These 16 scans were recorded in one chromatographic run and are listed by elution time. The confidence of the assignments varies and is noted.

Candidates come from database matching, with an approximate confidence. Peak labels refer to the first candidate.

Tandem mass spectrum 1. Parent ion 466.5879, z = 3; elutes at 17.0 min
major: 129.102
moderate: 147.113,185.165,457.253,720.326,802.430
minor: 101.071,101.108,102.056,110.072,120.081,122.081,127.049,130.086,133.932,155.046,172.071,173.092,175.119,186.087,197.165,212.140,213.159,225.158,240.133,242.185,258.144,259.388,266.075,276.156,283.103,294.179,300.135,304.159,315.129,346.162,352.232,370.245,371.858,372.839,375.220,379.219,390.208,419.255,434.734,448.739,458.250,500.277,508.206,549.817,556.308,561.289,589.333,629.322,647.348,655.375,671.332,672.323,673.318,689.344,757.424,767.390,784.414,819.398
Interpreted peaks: 147.11: y1 | 757.42: y6 | 379.22: y6(2+) | 500.28: y8(2+) | 549.82: y9(2+) | 172.07: b2 | 300.14: b3 | 129.10: y1-H2O | 130.09: y1-NH3 | 434.73: y7-H2O(2+) | 155.05: b2-NH3 | 283.10: b3-NH3 | 101.07: Q immonium | 101.11: K immonium | 102.06: E immonium
Best hit: NGQVIEPDKNRK
Conf.: probable, 90%
Probably co-isolated: KLQGEVEK, 2+, precursor 465.77. Ions: 242.19: b2 | 276.16: y2 | 370.25: b3 | 556.31: b5 | 561.29: y5 | 655.38: b6 | 689.34: y6 | 784.41: b7 | 802.43: y7

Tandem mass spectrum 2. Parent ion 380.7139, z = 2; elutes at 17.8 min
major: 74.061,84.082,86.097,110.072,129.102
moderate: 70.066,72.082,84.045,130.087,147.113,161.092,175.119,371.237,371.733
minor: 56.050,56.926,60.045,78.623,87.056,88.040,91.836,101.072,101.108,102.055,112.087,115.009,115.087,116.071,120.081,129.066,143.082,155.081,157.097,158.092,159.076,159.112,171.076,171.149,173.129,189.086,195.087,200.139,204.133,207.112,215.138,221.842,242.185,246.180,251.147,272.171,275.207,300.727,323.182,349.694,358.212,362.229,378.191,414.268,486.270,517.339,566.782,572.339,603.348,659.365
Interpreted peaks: 147.11: y1 | 246.18: y2 | 414.27: y4 | 572.34: y6 | 659.37: y7 | 189.09: b2 | 129.10: y1-H2O | 130.09: y1-NH3 | 171.08: b2-H2O | 74.06: a1 | 161.09: a2 | 60.05: S immonium | 70.07: P immonium | 72.08: V immonium | 84.08: K-NH3 immonium | 101.11: K immonium
Best hit: TSGTPAVK
Conf.: secure, 98%

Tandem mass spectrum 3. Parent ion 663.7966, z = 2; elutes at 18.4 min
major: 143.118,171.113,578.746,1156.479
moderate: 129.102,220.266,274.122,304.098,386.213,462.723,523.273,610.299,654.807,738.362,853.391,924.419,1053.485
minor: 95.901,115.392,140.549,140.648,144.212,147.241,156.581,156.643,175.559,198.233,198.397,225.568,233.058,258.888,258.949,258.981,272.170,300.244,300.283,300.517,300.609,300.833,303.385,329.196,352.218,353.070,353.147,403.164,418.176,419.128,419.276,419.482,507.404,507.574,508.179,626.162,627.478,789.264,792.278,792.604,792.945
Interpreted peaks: 272.17: y2 | 329.20: y3 | 386.21: y4 | 523.27: y5 | 610.30: y6 | 738.36: y7 | 853.39: y8 | 924.42: y9 | 462.72: y9(2+) | 1053.49: y10 | 1156.48: y11 | 578.75: y11(2+) | 171.11: b2 | 274.12: b3 | 403.16: b4 | 143.12: a2 | 233.06: int(CE) | 304.10: int(CEA)
Best hit: AVCEADQSHGGPR
Conf.: secure, 99%

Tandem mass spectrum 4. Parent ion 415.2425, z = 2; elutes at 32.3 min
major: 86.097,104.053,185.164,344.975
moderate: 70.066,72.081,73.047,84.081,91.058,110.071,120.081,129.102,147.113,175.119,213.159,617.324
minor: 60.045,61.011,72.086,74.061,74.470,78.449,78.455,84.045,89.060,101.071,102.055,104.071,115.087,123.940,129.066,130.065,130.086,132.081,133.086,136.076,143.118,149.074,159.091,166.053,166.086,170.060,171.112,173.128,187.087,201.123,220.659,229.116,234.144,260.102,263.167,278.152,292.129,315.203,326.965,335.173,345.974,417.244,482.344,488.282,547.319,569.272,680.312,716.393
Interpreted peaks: 175.12: y1 | 417.24: y3 | 488.28: y4 | 617.32: y5 | 716.39: y6 | 213.16: b2 | 185.16: a2 | 72.08: V immonium | 84.05: E-H2O immonium | 86.10: L/I immonium | 102.06: E immonium
Best hit: LVEAIER
Conf.: uncertain, 50%
Other candidates: LVEALER (uncertain, 50%)
I/L variants: identical fragment masses.

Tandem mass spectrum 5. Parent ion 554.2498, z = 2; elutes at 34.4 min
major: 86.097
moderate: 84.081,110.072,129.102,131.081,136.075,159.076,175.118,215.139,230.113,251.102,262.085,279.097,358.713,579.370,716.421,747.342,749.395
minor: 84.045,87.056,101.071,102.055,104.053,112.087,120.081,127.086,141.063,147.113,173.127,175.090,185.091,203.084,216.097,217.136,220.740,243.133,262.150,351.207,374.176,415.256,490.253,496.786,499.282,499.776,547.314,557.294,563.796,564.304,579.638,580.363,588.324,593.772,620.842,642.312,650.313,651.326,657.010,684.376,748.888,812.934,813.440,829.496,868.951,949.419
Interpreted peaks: 175.12: y1 | 747.34: y6 | 374.18: y6(2+) | 949.42: y8 | 159.08: b2 | 262.09: b3 | 141.06: b2-H2O | 131.08: a2 | 84.05: E-H2O immonium | 87.06: N immonium | 102.06: E immonium | 104.05: M immonium | 112.09: R-NH3 immonium
Best hit: SACVPNMTER
Conf.: probable, 90%

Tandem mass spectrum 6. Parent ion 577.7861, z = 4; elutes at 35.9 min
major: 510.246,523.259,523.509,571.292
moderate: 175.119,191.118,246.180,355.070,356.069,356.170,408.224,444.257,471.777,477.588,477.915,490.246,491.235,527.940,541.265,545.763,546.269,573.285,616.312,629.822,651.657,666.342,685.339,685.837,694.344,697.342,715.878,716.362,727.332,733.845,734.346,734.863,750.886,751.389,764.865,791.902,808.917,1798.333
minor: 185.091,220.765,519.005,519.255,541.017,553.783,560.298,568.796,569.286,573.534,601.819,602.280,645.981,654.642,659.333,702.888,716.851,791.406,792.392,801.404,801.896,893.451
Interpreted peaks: 444.26: y7(2+) | 601.82: y9(2+) | 666.34: y10(2+) | 734.86: y11(2+) | 490.25: y11(3+) | 791.41: y12(2+) | 527.94: y12(3+) | 651.66: y16(3+) | 697.34: y17(3+) | 523.26: y17(4+) | 541.02: y18(4+) | 356.17: b3 | 191.12: a2 | 573.29: p-H2O(4+) | 573.53: p-NH3(4+) | 523.51: y17(4+) M+1 | 541.27: y18(4+) M+1 | 791.90: y12(2+) M+1
Best hit: FAHGNAELHEWEERRDALK
Conf.: probable, 90%

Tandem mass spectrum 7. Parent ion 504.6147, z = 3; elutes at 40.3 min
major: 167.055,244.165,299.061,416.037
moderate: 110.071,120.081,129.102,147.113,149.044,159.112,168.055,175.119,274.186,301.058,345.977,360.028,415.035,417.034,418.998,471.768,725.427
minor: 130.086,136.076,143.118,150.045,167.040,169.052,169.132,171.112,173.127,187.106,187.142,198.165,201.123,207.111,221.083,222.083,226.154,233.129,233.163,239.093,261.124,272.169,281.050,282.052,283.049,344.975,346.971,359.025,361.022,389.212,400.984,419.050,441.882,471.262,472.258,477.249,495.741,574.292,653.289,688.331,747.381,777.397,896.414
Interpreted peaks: 175.12: y1 | 274.19: y2 | 389.21: y3 | 574.29: y5 | 688.33: y6 | 725.43: b7 | 129.10: a2
Best hit: VGDRILAVNGQDVR
Conf.: probable, 90%

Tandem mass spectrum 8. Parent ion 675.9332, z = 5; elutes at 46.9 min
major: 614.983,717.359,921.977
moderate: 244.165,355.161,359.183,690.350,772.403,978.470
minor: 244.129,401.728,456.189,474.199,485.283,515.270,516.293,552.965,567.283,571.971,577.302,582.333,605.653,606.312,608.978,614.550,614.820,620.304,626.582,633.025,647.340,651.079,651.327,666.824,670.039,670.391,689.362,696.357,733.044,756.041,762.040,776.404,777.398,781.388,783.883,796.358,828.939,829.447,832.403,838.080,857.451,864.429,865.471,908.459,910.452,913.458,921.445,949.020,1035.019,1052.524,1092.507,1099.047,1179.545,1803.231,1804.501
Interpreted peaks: 244.17: y2 | 620.30: y6 | 717.36: y7 | 359.18: y7(2+) | 864.43: y8 | 921.45: y9 | 978.47: y10 | 1092.51: y11 | 1179.55: y12 | 577.30: b4 | 401.73: b6(2+) | 772.40: b12(2+) | 515.27: b12(3+) | 828.94: b13(2+) | 552.97: b13(3+) | 857.45: b14(2+) | 571.97: b14(3+) | 921.98: b15(2+) | 614.98: b15(3+) | 647.34: b16(3+) | 1035.02: b17(2+) | 690.35: b17(3+) | 1099.05: b18(2+) | 733.04: b18(3+) | 762.04: b19(3+) | 838.08: b22(3+) | 913.46: b15-NH3(2+) | 355.16: int(PEQ) | 474.20: int(PCTTA) | 829.45: b13(2+) M+1
Best hit: REYKPKPREPFDLGEPEQSNGGFPCTTAPK
Conf.: secure, 99%

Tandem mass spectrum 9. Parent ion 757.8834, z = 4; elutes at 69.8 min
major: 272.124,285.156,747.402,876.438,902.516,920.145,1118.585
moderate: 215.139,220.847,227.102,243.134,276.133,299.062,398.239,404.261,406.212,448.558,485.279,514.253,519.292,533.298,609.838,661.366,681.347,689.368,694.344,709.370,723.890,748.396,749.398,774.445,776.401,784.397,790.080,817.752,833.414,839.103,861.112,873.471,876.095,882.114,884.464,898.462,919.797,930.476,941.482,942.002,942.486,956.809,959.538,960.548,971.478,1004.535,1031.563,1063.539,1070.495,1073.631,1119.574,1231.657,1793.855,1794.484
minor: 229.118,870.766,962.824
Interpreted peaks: 404.26: y3 | 533.30: y4 | 747.40: y6 | 876.44: y7 | 1004.54: y8 | 609.84: y10(2+) | 723.89: y12(2+) | 873.47: y15(2+) | 942.00: y16(2+) | 1063.54: y18(2+) | 709.37: y18(3+) | 790.08: y20(3+) | 839.10: y21(3+) | 882.11: y22(3+) | 919.80: y23(3+) | 962.82: y24(3+) | 272.12: b3 | 514.25: b5 | 1793.86: b16-NH3
Best hit: AAELEM(ox)ELNEHSLVIDTLKEVDETRK
Conf.: secure, 99%
Probably co-isolated: VGQLSEGAIAAIMQK, 2+, precursor 758.41. Ions: 285.16: b3 | 398.24: b4 | 406.21: y3 | 519.29: y4 | 661.37: y6 | 902.52: y9 | 1118.59: y11

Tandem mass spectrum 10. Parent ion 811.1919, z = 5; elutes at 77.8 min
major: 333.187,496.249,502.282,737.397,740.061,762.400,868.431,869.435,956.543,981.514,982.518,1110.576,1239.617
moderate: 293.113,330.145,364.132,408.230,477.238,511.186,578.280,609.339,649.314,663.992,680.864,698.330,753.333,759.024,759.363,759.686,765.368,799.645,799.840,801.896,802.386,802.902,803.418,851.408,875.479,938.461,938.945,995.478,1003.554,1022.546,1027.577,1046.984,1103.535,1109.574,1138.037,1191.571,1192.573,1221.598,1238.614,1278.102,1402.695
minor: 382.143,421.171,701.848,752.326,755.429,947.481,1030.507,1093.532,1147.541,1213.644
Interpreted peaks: 477.24: y5 | 578.28: y6 | 649.31: y7 | 762.40: y8 | 875.48: y9 | 1022.55: y10 | 1238.61: y12 | 938.46: b18(2+) | 995.48: b19(2+) | 663.99: b19(3+) | 1046.98: b20(2+) | 698.33: b20(3+) | 1103.54: b21(2+) | 1192.57: b33(3+) | 1221.60: y12-NH3 | 1138.04: b22-H2O(2+)
Best hit: SNTTSKPSHLVDAHTAEVNCLSFNPYSEFILATGSADK
Conf.: probable, 90%

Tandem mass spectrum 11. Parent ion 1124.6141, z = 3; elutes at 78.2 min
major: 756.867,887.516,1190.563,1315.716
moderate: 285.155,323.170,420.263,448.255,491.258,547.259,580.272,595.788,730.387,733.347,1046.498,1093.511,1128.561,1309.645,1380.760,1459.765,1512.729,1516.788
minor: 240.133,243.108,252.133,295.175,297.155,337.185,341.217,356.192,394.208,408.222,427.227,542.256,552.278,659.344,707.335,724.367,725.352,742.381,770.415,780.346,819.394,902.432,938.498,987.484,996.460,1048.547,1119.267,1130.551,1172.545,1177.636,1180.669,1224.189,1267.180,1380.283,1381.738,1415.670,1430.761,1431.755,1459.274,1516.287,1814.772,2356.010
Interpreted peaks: 887.52: y16(2+) | 1267.18: y23(2+) | 1315.72: y24(2+) | 1380.28: y25(2+) | 1430.76: y26(2+) | 1459.27: y27(2+) | 1516.29: y28(2+) | 341.22: b3 | 742.38: b7 | 356.19: y3-NH3 | 724.37: b7-H2O | 725.35: b7-NH3 | 996.46: b10-NH3 | 1459.77: y27(2+) M+1 | 1516.79: y28(2+) M+1
Best hit: LVQNGTEPSSLPFLDPNARPLVPEVSIKTPR
Conf.: uncertain, 60%

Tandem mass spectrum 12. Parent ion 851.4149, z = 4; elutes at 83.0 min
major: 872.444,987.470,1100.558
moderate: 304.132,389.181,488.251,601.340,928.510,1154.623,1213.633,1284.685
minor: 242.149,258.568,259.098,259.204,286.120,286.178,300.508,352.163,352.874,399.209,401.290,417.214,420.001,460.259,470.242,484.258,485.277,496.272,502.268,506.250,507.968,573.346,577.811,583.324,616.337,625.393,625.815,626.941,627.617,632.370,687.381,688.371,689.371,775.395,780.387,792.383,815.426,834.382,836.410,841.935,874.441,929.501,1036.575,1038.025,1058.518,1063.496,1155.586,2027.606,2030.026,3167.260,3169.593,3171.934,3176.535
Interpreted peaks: 616.34: y5 | 687.38: y6 | 815.43: y7 | 928.51: y8 | 1154.62: y10 | 577.81: y10(2+) | 399.21: y7-H2O(2+)
Best hit: GM(ox)EGAVLPVWSAHGEGYVAFSSPELQAQIEAR
Conf.: uncertain, 60%

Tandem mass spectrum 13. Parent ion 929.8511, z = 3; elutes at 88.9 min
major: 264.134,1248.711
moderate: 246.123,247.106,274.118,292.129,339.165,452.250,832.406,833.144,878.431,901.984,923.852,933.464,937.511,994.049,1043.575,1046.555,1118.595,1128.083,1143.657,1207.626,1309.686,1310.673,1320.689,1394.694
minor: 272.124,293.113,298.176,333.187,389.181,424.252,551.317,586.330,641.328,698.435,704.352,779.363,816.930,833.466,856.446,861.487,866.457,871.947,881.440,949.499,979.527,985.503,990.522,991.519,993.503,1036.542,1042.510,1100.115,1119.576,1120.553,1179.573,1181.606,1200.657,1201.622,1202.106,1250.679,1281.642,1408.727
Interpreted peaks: 1036.54: y8 | 901.98: y15(2+) | 937.51: y16(2+) | 994.05: y17(2+) | 1043.58: y18(2+) | 1100.12: y19(2+) | 1143.66: y20(2+) | 1248.71: y22(2+) | 292.13: b2 | 389.18: b3 | 1118.60: y9-NH3 | 274.12: b2-H2O | 264.13: a2 | 923.85: p-H2O(3+) | 298.18: int(PIS)
Best hit: QYPISLVLAPTRELAVQIYEEARK
Conf.: probable, 90%

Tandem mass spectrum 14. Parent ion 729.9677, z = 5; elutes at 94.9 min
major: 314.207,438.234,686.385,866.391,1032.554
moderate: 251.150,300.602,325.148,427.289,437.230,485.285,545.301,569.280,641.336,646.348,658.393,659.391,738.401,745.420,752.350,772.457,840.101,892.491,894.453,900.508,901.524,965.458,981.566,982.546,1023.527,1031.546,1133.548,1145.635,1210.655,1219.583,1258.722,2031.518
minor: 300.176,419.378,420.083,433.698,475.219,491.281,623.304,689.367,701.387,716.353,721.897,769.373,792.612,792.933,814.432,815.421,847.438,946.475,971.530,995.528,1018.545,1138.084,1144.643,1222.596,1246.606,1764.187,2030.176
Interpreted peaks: 981.57: y9 | 491.28: y9(2+) | 840.10: y23(3+) | 894.45: y24(3+) | 251.15: b2 | 437.23: b3 | 623.30: b4 | 752.35: b5 | 866.39: b6 | 433.70: b6(2+) | 965.46: b7 | 982.55: y18-NH3(2+)
Best hit: IHWWENVYGFDMSCIKDVAIKEPLVDVVDPK
Conf.: probable, 90%
Probably co-isolated: TVLIMELINNVAK, 2+, precursor 729.42. Ions: 314.21: b3 | 427.29: b4 | 545.30: y5 | 900.51: y8 | 1031.55: y9 | 1144.64: y10

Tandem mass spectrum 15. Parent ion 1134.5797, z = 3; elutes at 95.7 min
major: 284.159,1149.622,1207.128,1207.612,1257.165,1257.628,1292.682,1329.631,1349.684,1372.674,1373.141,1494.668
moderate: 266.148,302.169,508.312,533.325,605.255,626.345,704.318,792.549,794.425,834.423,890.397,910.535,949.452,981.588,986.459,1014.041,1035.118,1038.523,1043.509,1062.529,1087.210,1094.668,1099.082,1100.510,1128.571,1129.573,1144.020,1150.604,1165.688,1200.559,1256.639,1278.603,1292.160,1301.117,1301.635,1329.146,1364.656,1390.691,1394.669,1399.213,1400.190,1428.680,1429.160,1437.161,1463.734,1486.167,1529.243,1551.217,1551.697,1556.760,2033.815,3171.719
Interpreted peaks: 910.54: y8 | 981.59: y9 | 1094.67: y10 | 1165.69: y11 | 1014.04: y19(2+) | 1099.08: y21(2+) | 1149.62: y22(2+) | 1207.13: y23(2+) | 1256.64: y24(2+) | 1292.16: y25(2+) | 1349.68: y26(2+) | 1399.21: y27(2+) | 1463.73: y28(2+) | 1556.76: y30(2+) | 1087.21: y31(3+) | 605.26: b6 | 704.32: b7 | 890.40: b9 | 1390.69: y27-NH3(2+) | 1128.57: p-H2O(3+)
Best hit: AAFGEEVDAVDTGISRETSSDVALASHILTALR
Conf.: probable, 90%

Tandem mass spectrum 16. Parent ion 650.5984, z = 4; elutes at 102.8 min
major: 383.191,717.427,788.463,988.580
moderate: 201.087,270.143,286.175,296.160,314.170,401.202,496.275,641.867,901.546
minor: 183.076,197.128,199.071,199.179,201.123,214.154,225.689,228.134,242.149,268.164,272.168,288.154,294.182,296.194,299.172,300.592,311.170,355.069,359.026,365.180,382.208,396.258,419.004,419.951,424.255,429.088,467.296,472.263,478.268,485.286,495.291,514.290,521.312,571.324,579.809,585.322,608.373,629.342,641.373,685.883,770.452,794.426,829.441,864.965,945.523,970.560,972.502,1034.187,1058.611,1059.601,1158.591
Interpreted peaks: 272.17: y2 | 972.50: y8 | 1158.59: y10 | 579.81: y10(2+) | 629.34: y11(2+) | 685.88: y12(2+) | 495.29: y13(3+) | 829.44: y15(2+) | 864.97: y16(2+) | 228.13: b2 | 299.17: b3 | 496.28: b5-NH3
Best hit: INALTAASEAACLIVSVDETIKNPR
Conf.: probable, 90%

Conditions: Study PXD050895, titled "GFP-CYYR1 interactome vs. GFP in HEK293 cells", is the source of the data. The sample was prepared from Homo sapiens. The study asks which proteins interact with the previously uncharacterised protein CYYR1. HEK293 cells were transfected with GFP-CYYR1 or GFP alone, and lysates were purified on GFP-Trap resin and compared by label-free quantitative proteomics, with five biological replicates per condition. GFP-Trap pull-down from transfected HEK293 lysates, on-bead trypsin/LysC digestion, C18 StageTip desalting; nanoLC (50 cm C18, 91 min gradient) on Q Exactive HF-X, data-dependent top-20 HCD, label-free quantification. Peptides were produced with trypsin as the protease. Acquisition: HCD on Q Exactive HF-X.